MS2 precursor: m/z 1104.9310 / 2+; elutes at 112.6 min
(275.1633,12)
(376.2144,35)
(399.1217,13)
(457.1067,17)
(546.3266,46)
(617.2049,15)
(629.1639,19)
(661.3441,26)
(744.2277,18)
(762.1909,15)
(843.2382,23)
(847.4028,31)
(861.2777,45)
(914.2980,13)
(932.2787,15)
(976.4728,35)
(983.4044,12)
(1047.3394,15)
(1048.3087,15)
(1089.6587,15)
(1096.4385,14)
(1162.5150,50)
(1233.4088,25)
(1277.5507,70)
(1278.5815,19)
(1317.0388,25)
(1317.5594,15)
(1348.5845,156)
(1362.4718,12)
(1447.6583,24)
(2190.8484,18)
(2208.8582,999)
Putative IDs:
* DEGDDDDVADGEEGEDGLTAGK [0.90]
Precursor mass error: +0.6 ppm | Intensity explained: 88% | Cleavages seen: 9 of 21 | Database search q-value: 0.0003 | Neutral mass: 2207.847 Da | Order not fixed by the main ion series: D1-D7, G11-E12, G14-E15, G17-L18, T19-K22
Peak labels:
y4	376.2144
b4-18	399.1217
y6	546.3266
b6-18	629.1639
y7	661.3441
b7	762.1909
y9	847.4028
b8	861.2777
b9-18	914.2980
y10	976.4728
b10	1047.3394
prec-17^2+	1096.4385
y12	1162.5150
b12	1233.4088
y13	1277.5507
y14	1348.5845
b13	1362.4718
y15	1447.6583
prec	2208.8582

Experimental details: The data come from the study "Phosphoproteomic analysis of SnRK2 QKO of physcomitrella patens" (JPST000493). Experimental condition: organism: Physcomitrella patens. Cleavage enzyme: trypsin. Acquisition instrument: TripleTOF 5600.